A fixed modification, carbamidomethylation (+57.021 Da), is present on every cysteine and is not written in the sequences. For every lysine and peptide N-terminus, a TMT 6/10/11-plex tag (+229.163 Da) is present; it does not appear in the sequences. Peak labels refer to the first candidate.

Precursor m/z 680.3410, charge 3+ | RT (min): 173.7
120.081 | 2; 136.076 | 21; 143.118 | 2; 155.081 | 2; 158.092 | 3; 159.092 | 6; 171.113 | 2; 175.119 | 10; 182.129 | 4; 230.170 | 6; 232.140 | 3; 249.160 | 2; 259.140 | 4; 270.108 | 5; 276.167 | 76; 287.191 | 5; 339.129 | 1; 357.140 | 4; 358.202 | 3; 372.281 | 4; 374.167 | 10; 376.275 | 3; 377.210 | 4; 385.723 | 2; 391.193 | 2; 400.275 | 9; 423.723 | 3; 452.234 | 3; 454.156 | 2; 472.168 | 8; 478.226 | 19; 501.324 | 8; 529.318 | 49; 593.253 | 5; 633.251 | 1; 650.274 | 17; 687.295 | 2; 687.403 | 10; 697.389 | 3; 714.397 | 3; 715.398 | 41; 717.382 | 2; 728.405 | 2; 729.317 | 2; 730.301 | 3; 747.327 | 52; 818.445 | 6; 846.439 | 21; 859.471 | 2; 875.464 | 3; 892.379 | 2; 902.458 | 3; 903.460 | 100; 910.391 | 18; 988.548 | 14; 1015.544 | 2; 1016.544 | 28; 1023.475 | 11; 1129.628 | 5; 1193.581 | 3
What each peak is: 175.119 (y_1), 276.167 (y_2), 391.193 (y_3), 478.226 (y_4), 593.253 (y_5), 650.274 (y_6), 747.327 (y_7), 374.167 (y_7²⁺), 910.391 (y_8), 1023.475 (y_9), 1193.581 (y_11), 287.191 (b_1), 400.275 (b_2), 529.318 (b_3), 715.398 (b_4), 846.439 (b_5), 903.460 (b_6), 1016.544 (b_7), 1129.628 (b_8), 158.092 (y_1-NH3), 259.140 (y_2-NH3), 633.251 (y_6-NH3), 729.317 (y_7-H2O), 730.301 (y_7-NH3), 892.379 (y_8-H2O), 697.389 (b_4-H2O), 372.281 (a_2), 501.324 (a_3), 687.403 (a_4), 818.445 (a_5), 875.464 (a_6), 988.548 (a_7), 143.118 (int. GI-CO), 155.081 (int. PG), 171.113 (int. GI), 270.108 (int. PGD), 357.140 (int. PGDS), 472.168 (int. PGDSD), 136.076 (imm(Y)), 159.092 (imm(W)), 230.170 (intact tag)
Best match: GLEWMGIIYPGDSDTR
Confidence: very strong
Molecular formula: C88[13C]4H140N21[15N]O28S; Matched intensity: 92%; Bonds covered: 15 of 15; Organism: Homo sapiens; Measured neutral mass: 2038.001 Da

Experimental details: This sample is of Homo sapiens origin. Sample details: material: lung tissue; clinical group: never-smoker lung adenocarcinoma without EGFR or ALK alteration; extract: tryptic peptides, high-pH reversed-phase fraction, global proteome; fraction: 9. Protein cleavage by trypsin. Data were collected with HCD fragmentation on Q Exactive.